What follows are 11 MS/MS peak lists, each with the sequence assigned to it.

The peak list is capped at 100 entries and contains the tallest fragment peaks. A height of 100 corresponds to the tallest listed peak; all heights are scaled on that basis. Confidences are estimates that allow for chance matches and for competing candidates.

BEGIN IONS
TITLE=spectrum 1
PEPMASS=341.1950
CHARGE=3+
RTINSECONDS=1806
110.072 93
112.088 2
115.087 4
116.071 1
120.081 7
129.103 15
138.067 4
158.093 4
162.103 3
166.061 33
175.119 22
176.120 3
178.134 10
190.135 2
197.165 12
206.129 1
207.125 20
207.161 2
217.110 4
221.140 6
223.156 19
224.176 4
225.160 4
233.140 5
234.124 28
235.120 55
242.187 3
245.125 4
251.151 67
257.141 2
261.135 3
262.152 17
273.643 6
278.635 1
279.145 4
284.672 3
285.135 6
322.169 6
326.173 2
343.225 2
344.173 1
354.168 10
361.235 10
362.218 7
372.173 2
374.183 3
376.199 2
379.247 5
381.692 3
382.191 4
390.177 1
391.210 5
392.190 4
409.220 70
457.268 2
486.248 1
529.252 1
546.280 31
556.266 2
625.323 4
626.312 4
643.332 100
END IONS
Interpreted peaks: 175.119 -> y1 +R, 262.152 -> y2 +S, 409.220 -> y3 +F, 546.280 -> y4 +H, 273.643 -> y4(2+), 643.332 -> y5 +P, 322.169 -> y5(2+), 242.187 -> b2 +KL, 379.247 -> b3 +H, 158.093 -> y1-NH3, 245.125 -> y2-NH3, 391.210 -> y3-H2O, 392.190 -> y3-NH3, 529.252 -> y4-NH3, 625.323 -> y5-H2O, 626.312 -> y5-NH3, 381.692 -> y6-H2O(2+), 224.176 -> b2-H2O, 225.160 -> b2-NH3, 361.235 -> b3-H2O, 362.218 -> b3-NH3, 207.125 -> internal-HP-CO, 223.156 -> internal-LH-CO, 235.120 -> internal-HP, 251.151 -> internal-LH, 257.141 -> internal-HF-CO, 285.135 -> internal-HF, 382.191 -> internal-PHF, 110.072 -> imm(H), 112.088 -> imm(R-NH3), 120.081 -> imm(F)
Leading candidate: KLHPHFSR
P(correct): 0.99
Molecular formula: C47H72N16O10
Error: +1.4 ppm
Share of listed intensity explained: 77%

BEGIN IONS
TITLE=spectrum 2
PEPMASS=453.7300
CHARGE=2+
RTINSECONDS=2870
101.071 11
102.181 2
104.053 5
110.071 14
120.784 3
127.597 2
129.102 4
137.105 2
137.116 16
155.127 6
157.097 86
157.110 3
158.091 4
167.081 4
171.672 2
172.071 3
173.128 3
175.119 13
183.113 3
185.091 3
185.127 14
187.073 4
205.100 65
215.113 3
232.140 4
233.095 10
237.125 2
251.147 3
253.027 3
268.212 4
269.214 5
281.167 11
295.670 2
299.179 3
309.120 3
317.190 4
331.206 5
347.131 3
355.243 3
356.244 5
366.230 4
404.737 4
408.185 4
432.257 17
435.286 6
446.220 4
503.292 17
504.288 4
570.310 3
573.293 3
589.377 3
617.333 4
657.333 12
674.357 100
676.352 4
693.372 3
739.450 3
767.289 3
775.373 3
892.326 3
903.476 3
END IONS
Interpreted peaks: 175.119 -> y1 +R, 232.140 -> y2 +G, 331.206 -> y3 +V, 432.257 -> y4 +T, 503.292 -> y5 +A, 617.333 -> y6 +N, 674.357 -> y7 +G, 233.095 -> b2 +TM, 157.110 -> y1-H2O, 158.091 -> y1-NH3, 215.113 -> y2-NH3, 657.333 -> y7-NH3, 205.100 -> a2, 129.102 -> internal-VG-CO, 157.097 -> internal-VG, 172.071 -> internal-GN, 104.053 -> imm(M)
Leading candidate: TMGNATVGR
P(correct): 0.90
Molecular formula: C35H63N13O13S
Error: +7.2 ppm
Share of listed intensity explained: 65%

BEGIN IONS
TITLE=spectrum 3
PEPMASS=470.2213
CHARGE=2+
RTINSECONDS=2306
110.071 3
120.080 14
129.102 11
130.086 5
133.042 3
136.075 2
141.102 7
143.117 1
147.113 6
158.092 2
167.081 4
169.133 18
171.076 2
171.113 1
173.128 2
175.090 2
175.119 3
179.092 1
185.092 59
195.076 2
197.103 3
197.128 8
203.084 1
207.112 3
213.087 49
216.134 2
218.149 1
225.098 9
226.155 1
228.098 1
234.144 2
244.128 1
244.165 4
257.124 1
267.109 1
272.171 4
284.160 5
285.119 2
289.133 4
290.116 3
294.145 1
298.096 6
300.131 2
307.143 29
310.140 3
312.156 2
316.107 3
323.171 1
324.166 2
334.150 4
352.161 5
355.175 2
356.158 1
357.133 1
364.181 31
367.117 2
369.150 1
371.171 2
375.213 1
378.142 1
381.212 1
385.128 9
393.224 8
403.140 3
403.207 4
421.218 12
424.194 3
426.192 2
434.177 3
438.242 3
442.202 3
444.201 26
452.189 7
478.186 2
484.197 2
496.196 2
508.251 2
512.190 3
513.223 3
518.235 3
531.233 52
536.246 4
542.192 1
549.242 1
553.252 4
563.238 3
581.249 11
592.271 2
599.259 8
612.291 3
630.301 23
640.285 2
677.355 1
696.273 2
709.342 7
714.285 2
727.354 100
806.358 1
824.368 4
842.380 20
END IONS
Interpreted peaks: 147.113 -> y1 +K, 307.143 -> y2 +C(+57.02), 444.201 -> y3 +H, 531.233 -> y4 +S, 630.301 -> y5 +V, 727.354 -> y6 +P, 364.181 -> y6(2+), 842.380 -> y7 +D, 213.087 -> b2 +PD, 310.140 -> b3 +P, 129.102 -> y1-H2O, 130.086 -> y1-NH3, 289.133 -> y2-H2O, 290.116 -> y2-NH3, 426.192 -> y3-H2O, 513.223 -> y4-H2O, 612.291 -> y5-H2O, 709.342 -> y6-H2O, 355.175 -> y6-H2O(2+), 824.368 -> y7-H2O, 195.076 -> b2-H2O, 185.092 -> a2, 169.133 -> internal-PV-CO, 197.103 -> internal-SH-CO, 197.128 -> internal-PV, 225.098 -> internal-SH, 284.160 -> internal-PVS, 298.096 -> internal-HC(+57.02), 312.156 -> internal-DPV, 324.166 -> internal-VSH, 367.117 -> internal-SHC(+57.02)-H2O, 385.128 -> internal-SHC(+57.02), 421.218 -> internal-PVSH, 484.197 -> internal-VSHC(+57.02), 581.249 -> internal-PVSHC(+57.02), 110.071 -> imm(H), 133.042 -> imm(C(cam))
Leading candidate: PDPVSHC(+57.02)K
P(correct): 0.99
Molecular formula: C39H62N12O13S
Error: +0.0 ppm
Share of listed intensity explained: 76%

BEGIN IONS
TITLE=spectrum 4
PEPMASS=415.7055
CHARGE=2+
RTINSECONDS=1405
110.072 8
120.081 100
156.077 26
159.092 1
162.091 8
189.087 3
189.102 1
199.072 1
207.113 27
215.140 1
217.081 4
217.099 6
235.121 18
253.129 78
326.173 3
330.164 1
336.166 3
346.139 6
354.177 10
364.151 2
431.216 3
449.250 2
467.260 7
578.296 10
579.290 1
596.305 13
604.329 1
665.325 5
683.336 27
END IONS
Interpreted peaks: 156.077 -> y1 +H, 253.129 -> y2 +P, 354.177 -> y3 +T, 467.260 -> y4 +I, 596.305 -> y5 +E, 683.336 -> y6 +S, 364.151 -> b3 +FSE, 235.121 -> y2-H2O, 336.166 -> y3-H2O, 449.250 -> y4-H2O, 578.296 -> y5-H2O, 665.325 -> y6-H2O, 217.099 -> b2-H2O, 346.139 -> b3-H2O, 207.113 -> a2, 189.087 -> internal-SE-CO, 199.072 -> internal-SE-H2O, 215.140 -> internal-IT, 217.081 -> internal-SE, 330.164 -> internal-SEI, 431.216 -> internal-SEIT, 110.072 -> imm(H), 120.081 -> imm(F)
Leading candidate: FSEITPH
P(correct): 0.99
Molecular formula: C38H55N9O12
Error: -0.7 ppm
Share of listed intensity explained: 96%

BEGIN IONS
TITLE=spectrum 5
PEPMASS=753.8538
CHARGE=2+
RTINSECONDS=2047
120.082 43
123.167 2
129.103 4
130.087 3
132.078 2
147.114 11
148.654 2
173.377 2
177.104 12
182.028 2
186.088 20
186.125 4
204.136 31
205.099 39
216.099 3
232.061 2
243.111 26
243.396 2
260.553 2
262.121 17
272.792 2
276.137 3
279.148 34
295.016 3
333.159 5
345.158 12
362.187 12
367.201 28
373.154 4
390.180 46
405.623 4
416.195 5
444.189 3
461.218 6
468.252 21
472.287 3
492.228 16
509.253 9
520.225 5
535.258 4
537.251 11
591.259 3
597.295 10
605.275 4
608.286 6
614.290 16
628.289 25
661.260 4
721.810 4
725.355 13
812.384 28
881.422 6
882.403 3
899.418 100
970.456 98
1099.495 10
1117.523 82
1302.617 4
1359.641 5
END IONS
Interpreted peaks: 147.114 -> y1 +K, 204.136 -> y2 +G, 367.201 -> y3 +Y, 468.252 -> y4 +T, 597.295 -> y5 +E, 725.355 -> y6 +Q, 812.384 -> y7 +S, 899.418 -> y8 +S, 970.456 -> y9 +A, 1117.523 -> y10 +F, 1302.617 -> y12 +GQ, 1359.641 -> y13 +G, 205.099 -> b2 +FG, 262.121 -> b3 +G, 390.180 -> b4 +Q, 537.251 -> b5 +F, 608.286 -> b6 +A, 129.103 -> y1-H2O, 130.087 -> y1-NH3, 186.125 -> y2-H2O, 882.403 -> y8-NH3, 614.290 -> y11-H2O(2+), 373.154 -> b4-NH3, 520.225 -> b5-NH3, 591.259 -> b6-NH3, 177.104 -> a2, 362.187 -> a4, 509.253 -> a5, 186.088 -> internal-GQ, 216.099 -> internal-SQ, 243.111 -> internal-GGQ, 276.137 -> internal-QF, 333.159 -> internal-GQF, 120.082 -> imm(F)
Leading candidate: FGGQFASSQETYGK
P(correct): 0.99
Molecular formula: C67H95N17O23
Error: +9.5 ppm
Share of listed intensity explained: 82%

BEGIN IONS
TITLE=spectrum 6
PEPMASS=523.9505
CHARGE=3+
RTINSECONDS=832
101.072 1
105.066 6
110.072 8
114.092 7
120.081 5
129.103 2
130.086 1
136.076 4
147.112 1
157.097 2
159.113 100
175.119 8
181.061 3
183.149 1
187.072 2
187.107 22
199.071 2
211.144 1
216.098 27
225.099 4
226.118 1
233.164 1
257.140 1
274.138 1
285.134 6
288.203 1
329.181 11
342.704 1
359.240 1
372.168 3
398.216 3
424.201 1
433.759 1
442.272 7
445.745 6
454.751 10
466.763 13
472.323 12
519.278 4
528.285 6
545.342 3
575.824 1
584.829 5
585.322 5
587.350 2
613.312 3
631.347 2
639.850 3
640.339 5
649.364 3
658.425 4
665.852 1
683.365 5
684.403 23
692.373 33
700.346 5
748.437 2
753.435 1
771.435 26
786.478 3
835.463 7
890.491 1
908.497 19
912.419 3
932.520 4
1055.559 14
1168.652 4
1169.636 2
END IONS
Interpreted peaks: 175.119 -> y1 +R, 288.203 -> y2 +I, 359.240 -> y3 +A, 472.323 -> y4 +L, 587.350 -> y5 +D, 684.403 -> y6 +P, 342.704 -> y6(2+), 771.435 -> y7 +S, 908.497 -> y8 +H, 454.751 -> y8(2+), 1055.559 -> y9 +F, 528.285 -> y9(2+), 1168.652 -> y10 +I, 584.829 -> y10(2+), 692.373 -> y12(2+) +SQ, 187.107 -> b2 +SV, 274.138 -> b3 +S, 890.491 -> y8-H2O, 445.745 -> y8-H2O(2+), 519.278 -> y9-H2O(2+), 575.824 -> y10-H2O(2+), 639.850 -> y11-H2O(2+), 640.339 -> y11-NH3(2+), 683.365 -> y12-H2O(2+), 159.113 -> a2, 216.098 -> internal-SQ, 225.099 -> internal-HS, 257.140 -> internal-FH-CO, 285.134 -> internal-FH, 329.181 -> internal-SQI, 372.168 -> internal-FHS, 398.216 -> internal-IFH, 101.072 -> imm(Q), 110.072 -> imm(H), 120.081 -> imm(F)
Leading candidate: SVSQIFHSPDLAIR
P(correct): 0.99
Molecular formula: C70H112N20O21
Error: -0.9 ppm
Share of listed intensity explained: 78%

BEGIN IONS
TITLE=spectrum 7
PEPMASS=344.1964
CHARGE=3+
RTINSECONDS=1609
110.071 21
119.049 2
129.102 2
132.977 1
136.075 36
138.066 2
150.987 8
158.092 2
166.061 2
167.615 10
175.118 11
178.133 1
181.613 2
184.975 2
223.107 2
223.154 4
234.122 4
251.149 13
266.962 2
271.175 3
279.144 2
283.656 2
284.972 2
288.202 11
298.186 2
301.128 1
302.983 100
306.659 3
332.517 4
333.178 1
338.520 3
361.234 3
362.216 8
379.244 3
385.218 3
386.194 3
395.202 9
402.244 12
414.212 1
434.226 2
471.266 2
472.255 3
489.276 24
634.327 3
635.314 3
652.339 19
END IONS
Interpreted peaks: 175.118 -> y1 +R, 288.202 -> y2 +I, 402.244 -> y3 +N, 489.276 -> y4 +S, 652.339 -> y5 +Y, 395.202 -> y6(2+) +H, 379.244 -> b3 +KLH, 158.092 -> y1-NH3, 271.175 -> y2-NH3, 385.218 -> y3-NH3, 471.266 -> y4-H2O, 634.327 -> y5-H2O, 635.314 -> y5-NH3, 386.194 -> y6-H2O(2+), 361.234 -> b3-H2O, 362.216 -> b3-NH3, 181.613 -> b3-NH3(2+), 306.659 -> b5-NH3(2+), 338.520 -> p-NH3(3+), 223.154 -> internal-LH-CO, 251.149 -> internal-LH, 301.128 -> internal-HY, 414.212 -> internal-LHY, 110.071 -> imm(H), 136.075 -> imm(Y)
Leading candidate: KLHYSNIR
P(correct): 0.99
Molecular formula: C46H75N15O12
Error: -4.4 ppm
Share of listed intensity explained: 56%

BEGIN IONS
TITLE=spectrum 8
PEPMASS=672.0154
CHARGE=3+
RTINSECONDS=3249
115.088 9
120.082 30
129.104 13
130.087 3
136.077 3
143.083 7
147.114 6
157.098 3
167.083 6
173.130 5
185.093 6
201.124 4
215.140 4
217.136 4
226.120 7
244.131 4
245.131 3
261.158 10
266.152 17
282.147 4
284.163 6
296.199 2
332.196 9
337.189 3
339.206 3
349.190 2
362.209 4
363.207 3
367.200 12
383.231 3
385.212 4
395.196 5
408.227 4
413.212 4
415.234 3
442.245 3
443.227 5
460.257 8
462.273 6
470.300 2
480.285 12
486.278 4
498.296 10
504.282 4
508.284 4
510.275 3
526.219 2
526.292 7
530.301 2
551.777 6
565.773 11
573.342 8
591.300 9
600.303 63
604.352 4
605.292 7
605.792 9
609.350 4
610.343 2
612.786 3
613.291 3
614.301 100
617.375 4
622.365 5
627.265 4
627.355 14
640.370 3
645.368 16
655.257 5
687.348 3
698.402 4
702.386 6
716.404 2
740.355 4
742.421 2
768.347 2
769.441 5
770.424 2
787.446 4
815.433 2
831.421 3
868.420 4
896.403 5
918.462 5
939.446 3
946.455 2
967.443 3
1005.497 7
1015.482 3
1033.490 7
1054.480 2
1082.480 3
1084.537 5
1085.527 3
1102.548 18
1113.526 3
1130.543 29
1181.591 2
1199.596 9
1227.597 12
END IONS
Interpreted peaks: 147.114 -> y1 +K, 261.158 -> y2 +N, 332.196 -> y3 +A, 460.257 -> y4 +Q, 573.342 -> y5 +L, 702.386 -> y6 +E, 831.421 -> y7 +E, 918.462 -> y8 +S, 1005.497 -> y9 +S, 1102.548 -> y10 +P, 551.777 -> y10(2+), 1199.596 -> y11 +P, 600.303 -> y11(2+), 815.433 -> b7, 129.104 -> y1-H2O, 130.087 -> y1-NH3, 244.131 -> y2-NH3, 442.245 -> y4-H2O, 443.227 -> y4-NH3, 1084.537 -> y10-H2O, 1085.527 -> y10-NH3, 1181.591 -> y11-H2O, 591.300 -> y11-H2O(2+), 226.120 -> a2, 787.446 -> a7, 282.147 -> internal-PPS, 362.209 -> internal-TLF, 627.265 -> internal-PPSSEE, 120.082 -> imm(F)
Leading candidate: (+42.01)-NPTVTLFPPSSEELQANK
P(correct): 0.99
Molecular formula: C89H140N22O31
Error: +9.4 ppm
Share of listed intensity explained: 36%

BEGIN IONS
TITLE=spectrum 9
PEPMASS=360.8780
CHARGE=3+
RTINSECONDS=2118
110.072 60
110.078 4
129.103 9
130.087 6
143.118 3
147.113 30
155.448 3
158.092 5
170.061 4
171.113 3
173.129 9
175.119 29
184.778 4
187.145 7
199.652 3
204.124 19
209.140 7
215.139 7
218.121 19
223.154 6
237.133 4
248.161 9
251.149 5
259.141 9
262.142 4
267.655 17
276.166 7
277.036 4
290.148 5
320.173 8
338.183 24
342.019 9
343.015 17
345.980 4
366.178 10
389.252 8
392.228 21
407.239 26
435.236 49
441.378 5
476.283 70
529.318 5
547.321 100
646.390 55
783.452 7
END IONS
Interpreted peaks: 175.119 -> y1 +R, 276.166 -> y2 +T, 389.252 -> y3 +L, 476.283 -> y4 +S, 547.321 -> y5 +A, 646.390 -> y6 +V, 783.452 -> y7 +H, 392.228 -> y7(2+), 435.236 -> b4, 218.121 -> b4(2+), 267.655 -> b5(2+) +V, 158.092 -> y1-NH3, 259.141 -> y2-NH3, 407.239 -> a4, 143.118 -> internal-VA-CO, 171.113 -> internal-VA, 187.145 -> internal-LT-CO, 209.140 -> internal-HV-CO, 215.139 -> internal-LT, 223.154 -> internal-LH-CO, 237.133 -> internal-HV, 251.149 -> internal-LH, 320.173 -> internal-SLH-H2O, 338.183 -> internal-SLH, 110.072 -> imm(H)
Leading candidate: PSLHVASLTR
P(correct): 0.99
Molecular formula: C47H81N15O14
Error: +3.2 ppm
Share of listed intensity explained: 77%

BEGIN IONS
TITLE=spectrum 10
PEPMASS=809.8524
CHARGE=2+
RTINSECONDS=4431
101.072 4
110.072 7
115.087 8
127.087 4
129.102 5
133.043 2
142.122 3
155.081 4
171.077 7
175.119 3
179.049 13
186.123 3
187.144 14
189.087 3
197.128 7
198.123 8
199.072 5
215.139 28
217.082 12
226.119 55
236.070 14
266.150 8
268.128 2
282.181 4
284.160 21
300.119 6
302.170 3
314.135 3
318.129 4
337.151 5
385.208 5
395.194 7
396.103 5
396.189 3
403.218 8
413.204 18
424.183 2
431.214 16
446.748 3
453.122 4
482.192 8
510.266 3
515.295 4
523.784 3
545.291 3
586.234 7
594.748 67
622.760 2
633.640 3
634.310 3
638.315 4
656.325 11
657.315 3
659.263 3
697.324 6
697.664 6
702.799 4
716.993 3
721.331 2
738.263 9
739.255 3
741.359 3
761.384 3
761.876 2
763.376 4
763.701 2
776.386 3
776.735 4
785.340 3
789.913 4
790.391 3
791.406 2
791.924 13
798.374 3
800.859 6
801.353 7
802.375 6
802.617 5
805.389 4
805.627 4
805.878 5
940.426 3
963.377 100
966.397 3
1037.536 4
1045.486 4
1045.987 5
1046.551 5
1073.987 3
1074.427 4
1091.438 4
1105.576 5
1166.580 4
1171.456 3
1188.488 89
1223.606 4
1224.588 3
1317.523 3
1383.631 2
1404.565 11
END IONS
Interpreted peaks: 179.049 -> y1 +C(+57.02), 236.070 -> y2 +G, 396.103 -> y3 +C(+57.02), 453.122 -> y4 +G, 738.263 -> y6 +RE, 963.377 -> y8 +PQ, 482.192 -> y8(2+), 1091.438 -> y9 +Q, 1188.488 -> y10 +P, 594.748 -> y10(2+), 1317.523 -> y11 +E, 659.263 -> y11(2+), 1404.565 -> y12 +S, 215.139 -> b2 +LT, 302.170 -> b3 +S, 431.214 -> b4 +E, 656.325 -> b6 +PQ, 1037.536 -> b9 +PQR, 1166.580 -> b10 +E, 1223.606 -> b11 +G, 1383.631 -> b12 +C(+57.02), 1171.456 -> y10-NH3, 586.234 -> y10-NH3(2+), 197.128 -> b2-H2O, 284.160 -> b3-H2O, 413.204 -> b4-H2O, 638.315 -> b6-H2O, 187.144 -> a2, 403.218 -> a4, 171.077 -> internal-TS-H2O, 189.087 -> internal-TS, 198.123 -> internal-PQ-CO, 199.072 -> internal-SE-H2O, 217.082 -> internal-SE, 226.119 -> internal-PQ, 300.119 -> internal-TSE-H2O, 314.135 -> internal-SEP, 318.129 -> internal-TSE, 101.072 -> imm(Q), 133.043 -> imm(C(cam))
Leading candidate: LTSEPQPQREGC(+57.02)GC(+57.02)
P(correct): 0.99
Molecular formula: C63H103N21O25S2
Error: +1.7 ppm
Share of listed intensity explained: 71%

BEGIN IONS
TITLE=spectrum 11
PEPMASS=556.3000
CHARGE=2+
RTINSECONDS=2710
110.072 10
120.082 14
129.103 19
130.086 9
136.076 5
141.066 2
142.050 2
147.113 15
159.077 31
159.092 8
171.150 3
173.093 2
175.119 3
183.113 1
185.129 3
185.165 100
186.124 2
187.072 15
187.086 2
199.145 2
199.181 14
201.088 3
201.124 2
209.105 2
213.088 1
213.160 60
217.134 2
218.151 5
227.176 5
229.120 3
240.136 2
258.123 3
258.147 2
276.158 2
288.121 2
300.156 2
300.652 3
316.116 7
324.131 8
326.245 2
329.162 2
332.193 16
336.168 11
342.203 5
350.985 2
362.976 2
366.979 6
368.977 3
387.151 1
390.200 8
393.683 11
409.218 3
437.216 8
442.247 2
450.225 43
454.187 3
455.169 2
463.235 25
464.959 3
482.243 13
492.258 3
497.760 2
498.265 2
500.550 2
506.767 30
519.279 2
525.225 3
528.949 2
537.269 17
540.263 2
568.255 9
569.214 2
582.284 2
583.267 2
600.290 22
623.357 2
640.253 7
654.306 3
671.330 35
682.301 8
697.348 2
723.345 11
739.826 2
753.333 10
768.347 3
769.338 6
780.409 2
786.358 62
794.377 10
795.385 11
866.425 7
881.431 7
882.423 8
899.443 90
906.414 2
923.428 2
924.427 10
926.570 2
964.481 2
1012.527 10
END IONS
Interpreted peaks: 147.113 -> y1 +K, 218.151 -> y2 +A, 332.193 -> y3 +N, 463.235 -> y4 +M, 600.290 -> y5 +H, 300.652 -> y5(2+), 671.330 -> y6 +A, 336.168 -> y6(2+), 786.358 -> y7 +D, 393.683 -> y7(2+), 899.443 -> y8 +L, 450.225 -> y8(2+), 1012.527 -> y9 +L, 506.767 -> y9(2+), 213.160 -> b2 +VL, 326.245 -> b3 +L, 780.409 -> b7, 129.103 -> y1-H2O, 130.086 -> y1-NH3, 201.124 -> y2-NH3, 583.267 -> y5-NH3, 654.306 -> y6-NH3, 768.347 -> y7-H2O, 769.338 -> y7-NH3, 881.431 -> y8-H2O, 882.423 -> y8-NH3, 497.760 -> y9-H2O(2+), 185.165 -> a2, 159.077 -> internal-DA-CO, 187.072 -> internal-DA, 199.181 -> internal-LL-CO, 209.105 -> internal-AH, 227.176 -> internal-LL, 229.120 -> internal-LD, 300.156 -> internal-LDA, 324.131 -> internal-DAH, 342.203 -> internal-LLD, 437.216 -> internal-LDAH, 454.187 -> internal-AHMN, 455.169 -> internal-DAHM, 110.072 -> imm(H), 498.265 -> y9-H2O(2+)+i
Leading candidate: VLLDAHMNAK
P(correct): 0.99
Molecular formula: C48H82N14O14S
Error: -0.1 ppm
Share of listed intensity explained: 74%

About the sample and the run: The biological material was derived from Homo sapiens. The experiment used HCD for fragmentation.